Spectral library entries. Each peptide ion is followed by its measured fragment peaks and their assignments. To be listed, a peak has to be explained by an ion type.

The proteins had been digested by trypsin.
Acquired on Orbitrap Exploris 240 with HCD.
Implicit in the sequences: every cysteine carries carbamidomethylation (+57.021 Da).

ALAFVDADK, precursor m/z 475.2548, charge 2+
x=120.081 | abundance=860 | label=imm F
x=129.103 | abundance=355 | label=y1-H2O
x=130.087 | abundance=148 | label=y1-NH3
x=147.115 | abundance=287 | label=y1
x=157.134 | abundance=1000 | label=a2
x=185.129 | abundance=464 | label=b2
x=262.145 | abundance=203 | label=y2
x=333.183 | abundance=237 | label=y3
x=448.205 | abundance=234 | label=y4
x=547.271 | abundance=174 | label=y5
x=688.366 | abundance=254 | label=b7
x=694.338 | abundance=303 | label=y6
x=765.378 | abundance=353 | label=y7
Confidence: very strong